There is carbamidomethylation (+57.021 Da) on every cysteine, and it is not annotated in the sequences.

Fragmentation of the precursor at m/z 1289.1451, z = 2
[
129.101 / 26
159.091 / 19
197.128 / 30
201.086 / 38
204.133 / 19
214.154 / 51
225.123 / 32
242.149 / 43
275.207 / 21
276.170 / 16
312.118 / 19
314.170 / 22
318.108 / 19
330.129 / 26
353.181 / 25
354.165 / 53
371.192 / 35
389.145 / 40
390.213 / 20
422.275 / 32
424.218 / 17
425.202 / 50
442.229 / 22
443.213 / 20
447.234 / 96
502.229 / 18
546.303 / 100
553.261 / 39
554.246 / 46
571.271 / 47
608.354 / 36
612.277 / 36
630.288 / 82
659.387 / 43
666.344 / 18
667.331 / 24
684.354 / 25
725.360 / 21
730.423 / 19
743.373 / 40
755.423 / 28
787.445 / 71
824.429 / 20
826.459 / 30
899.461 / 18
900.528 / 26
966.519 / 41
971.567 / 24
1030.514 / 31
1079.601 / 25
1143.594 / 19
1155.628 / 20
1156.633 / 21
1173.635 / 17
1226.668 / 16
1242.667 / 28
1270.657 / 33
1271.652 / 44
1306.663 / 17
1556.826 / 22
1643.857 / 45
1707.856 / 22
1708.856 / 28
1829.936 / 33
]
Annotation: 275.207 (y(2) +KK), 422.275 (y(3) +F), 608.354 (y(4) +W), 755.423 (y(5) +F), 826.459 (y(6) +A), 1030.514 (y(8) +GM(+15.99)), 1143.594 (y(9) +L), 1306.663 (y(10) +Y), 1707.856 (y(14)), 242.149 (b(2) +QI), 371.192 (b(3) +E), 442.229 (b(4) +A), 571.271 (b(5) +E), 684.354 (b(6) +L), 129.101 (y(1)-H2O), 966.519 (y(8)-CH4SO), 1079.601 (y(9)-CH4SO), 1242.667 (y(10)-CH4SO), 1556.826 (y(13)-CH4SO), 1643.857 (y(14)-CH4SO), 1829.936 (y(15)-CH4SO), 225.123 (b(2)-NH3), 353.181 (b(3)-H2O), 354.165 (b(3)-NH3), 424.218 (b(4)-H2O), 425.202 (b(4)-NH3), 553.261 (b(5)-H2O), 554.246 (b(5)-NH3), 666.344 (b(6)-H2O), 667.331 (b(6)-NH3), 214.154 (a(2)), 312.118 (internal EAE-H2O), 314.170 (internal IEA), 330.129 (internal EAE), 443.213 (internal IEAE), 159.091 (imm. W), 1708.856 (y(14) isotope)
Proposed sequence: QIEAELWSSNLYLGM(+15.99)AFWFKK
Conf.: 0.50
Other contenders: QIEAEIWSSNLYLGM(+15.99)AFWFKK, probability 0.50
I/L variants: identical fragment masses.
Precursor neutral mass: 2576.276 Da

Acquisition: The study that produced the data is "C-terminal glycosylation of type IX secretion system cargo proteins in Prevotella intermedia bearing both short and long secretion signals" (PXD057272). The sample comes from Prevotella intermedia ATCC 25611 = DSM 20706. The protease here was trypsin. Which instrument? Orbitrap Fusion Lumos.